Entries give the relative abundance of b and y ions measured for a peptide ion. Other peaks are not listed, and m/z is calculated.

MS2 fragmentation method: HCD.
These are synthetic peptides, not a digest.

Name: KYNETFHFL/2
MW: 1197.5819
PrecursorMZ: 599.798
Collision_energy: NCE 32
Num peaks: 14
132.102 10 y1+
279.170 69 y2+
292.166 17 b2+
416.229 84 y3+
460.717 85 b7++
534.251 14 b8++
535.251 12 b4+
563.298 17 y4+
636.299 7 b5+
664.345 23 y5+
783.367 100 b6+
907.431 66 y7+
920.426 91 b7+
1070.494 74 y8+

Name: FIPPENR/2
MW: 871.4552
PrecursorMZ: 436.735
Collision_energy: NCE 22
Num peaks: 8
258.132 1 y4++
261.160 7 b2+
289.162 1 y2+
306.659 100 y5++
363.201 1 y6++
418.204 1 y3+
515.257 4 y4+
612.310 36 y5+

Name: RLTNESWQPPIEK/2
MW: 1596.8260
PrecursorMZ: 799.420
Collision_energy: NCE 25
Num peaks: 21
147.113 7 y1+
270.192 1 b2+
276.155 9 y2+
486.292 7 y4+
508.251 4 b8++
556.778 4 b9++
583.345 80 y5+
605.304 2 b10++
614.326 5 b5+
661.846 1 b11++
701.358 3 b6+
711.404 1 y6+
726.367 3 b12++
887.437 8 b7+
984.515 2 y8+
1015.496 100 b8+
1112.548 3 b9+
1113.557 2 y9+
1322.685 11 b11+
1441.732 1 y12+
1451.728 8 b12+

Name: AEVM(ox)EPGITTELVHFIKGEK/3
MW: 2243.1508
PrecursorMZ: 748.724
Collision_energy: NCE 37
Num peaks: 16
147.113 43 y1+
201.087 100 b2+
300.155 27 b3+
333.177 50 y3+
447.191 12 b4+
461.272 40 y4+
574.356 23 y5+
701.390 22 y12++
721.424 36 y6+
834.970 27 y15++
858.483 62 y7+
957.552 29 y8+
1070.636 21 y9+
1199.678 16 y10+
1300.726 26 y11+
1401.774 37 y12+

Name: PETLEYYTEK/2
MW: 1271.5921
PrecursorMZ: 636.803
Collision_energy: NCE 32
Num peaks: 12
147.113 69 y1+
227.103 100 b2+
276.155 19 y2+
328.150 33 b3+
377.203 24 y3+
540.266 27 y4+
570.277 17 b5+
703.330 35 y5+
733.340 13 b6+
832.372 52 y6+
1046.504 76 y8+
1175.547 52 y9+

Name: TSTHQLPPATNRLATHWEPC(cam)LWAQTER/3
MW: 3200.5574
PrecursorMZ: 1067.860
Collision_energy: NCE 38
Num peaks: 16
175.119 65 y1+
304.162 10 y2+
405.209 10 y3+
427.194 46 b4+
533.268 10 y4+
555.252 100 b5+
604.305 10 y5+
668.336 20 b6+
790.384 13 y6+
1160.552 100 y9+
1219.095 12 y20++
1267.621 85 y21++
1289.594 21 y10+
1324.164 19 y22++
1475.674 27 y11+
1612.733 10 y12+

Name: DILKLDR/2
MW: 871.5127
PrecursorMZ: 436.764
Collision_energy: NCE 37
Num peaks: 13
175.119 82 y1+
229.118 33 b2+
266.166 10 y4++
290.146 15 y2+
322.708 9 y5++
342.202 1 b3+
379.250 2 y6++
403.230 69 y3+
470.297 3 b4+
531.325 92 y4+
583.381 1 b5+
644.409 100 y5+
757.493 1 y6+

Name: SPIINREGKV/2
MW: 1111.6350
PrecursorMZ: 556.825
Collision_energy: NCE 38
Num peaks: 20
118.086 1 y1+
185.092 43 b2+
246.181 3 y2+
298.176 18 b3+
303.203 4 y3+
408.240 2 y7++
411.260 2 b4+
432.245 2 y4+
464.782 2 y8++
498.285 1 b9++
513.309 13 y9++
588.346 5 y5+
681.404 3 b6+
702.389 48 y6+
810.447 2 b7+
815.473 100 y7+
867.468 3 b8+
928.557 59 y8+
995.563 1 b9+
1025.610 4 y9+

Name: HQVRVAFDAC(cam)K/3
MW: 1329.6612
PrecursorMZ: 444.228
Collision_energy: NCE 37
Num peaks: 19
147.113 47 y1+
261.151 20 b4++
266.125 33 b2+
307.143 36 y2+
310.685 6 b5++
346.204 29 b6++
365.193 5 b3+
378.181 21 y3+
419.738 13 b7++
477.251 100 b8++
493.208 4 y4+
512.770 5 b9++
521.294 4 b4+
640.276 4 y5+
691.400 6 b6+
711.313 3 y6+
953.495 57 b8+
1024.532 5 b9+
1065.551 4 y9+

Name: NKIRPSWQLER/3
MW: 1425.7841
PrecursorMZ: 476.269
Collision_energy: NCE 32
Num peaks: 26
175.119 12 y1+
209.126 1 y3++
243.145 3 b2+
256.669 1 b4++
273.156 1 y4++
304.162 4 y2+
305.195 1 b5++
348.711 1 b6++
356.229 1 b3+
366.195 1 y5++
417.246 13 y3+
458.238 3 y7++
505.780 1 b8++
512.330 1 b4+
536.288 21 y8++
545.304 11 y4+
562.322 1 b9++
592.830 100 y9++
626.844 1 b10++
656.878 22 y10++
696.415 1 b6+
731.383 2 y5+
818.416 2 y6+
882.494 1 b7+
915.468 10 y7+
1010.553 2 b8+

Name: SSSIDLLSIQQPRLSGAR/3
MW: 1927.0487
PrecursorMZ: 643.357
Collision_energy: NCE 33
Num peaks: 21
175.071 7 b2+
175.119 9 y1+
262.103 6 b3+
375.187 2 b4+
378.727 4 y7++
390.210 1 y4+
442.757 4 y8++
490.214 6 b5+
503.294 2 y5+
506.786 12 y9++
563.328 16 y10++
603.298 2 b6+
606.844 81 y11++
663.386 79 y12++
719.928 45 y13++
756.448 1 y7+
769.930 2 b14++
777.442 100 y14++
833.984 16 y15++
877.500 17 y16++
1044.557 1 b10+

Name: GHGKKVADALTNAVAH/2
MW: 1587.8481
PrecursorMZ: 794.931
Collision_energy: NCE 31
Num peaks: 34
156.077 100 y1+
195.088 42 b2+
227.114 84 y2+
252.109 12 b3+
326.182 16 y3+
380.204 15 b4+
397.219 6 y4+
508.299 13 b5+
511.262 7 y5+
539.804 5 b11++
596.825 11 b12++
607.367 16 b6+
612.310 12 y6+
632.344 34 b13++
678.405 9 b7+
681.878 17 b14++
697.891 16 y14++
717.397 14 b15++
725.394 3 y7+
766.421 3 y15++
793.432 12 b8+
796.431 15 y8+
864.469 6 b9+
911.458 8 y9+
977.553 9 b10+
982.495 22 y10+
1078.600 5 b11+
1081.564 19 y11+
1192.643 4 b12+
1209.659 14 y12+
1263.680 9 b13+
1362.749 21 b14+
1394.775 4 y14+
1433.786 19 b15+

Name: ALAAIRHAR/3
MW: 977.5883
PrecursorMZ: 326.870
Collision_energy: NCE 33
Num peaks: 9
175.119 64 y1+
185.128 13 b2+
246.156 10 y2+
256.166 5 b3+
326.704 8 y5++
362.222 15 y6++
383.215 28 y3+
397.741 100 y7++
454.283 23 y8++

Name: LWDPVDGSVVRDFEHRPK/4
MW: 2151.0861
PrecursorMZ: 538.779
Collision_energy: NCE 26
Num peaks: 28
147.113 1 y1+
244.166 1 y2+
269.166 2 y4++
300.171 26 b2+
395.216 1 y9+++
400.267 1 y3+
407.222 3 y6++
415.198 13 b3+
428.239 1 y10+++
457.249 1 y11+++
476.257 3 y12+++
512.250 3 b4+
514.599 2 y13+++
537.326 3 y4+
542.786 1 y8++
547.622 4 y14+++
579.973 89 y15+++
592.320 3 y9++
618.315 100 y16+++
641.854 3 y10++
666.368 1 y5+
685.370 4 y11++
713.881 16 y12++
771.395 41 y13++
820.929 15 y14++
869.455 13 y15++
926.969 1 y16++
928.464 1 y7+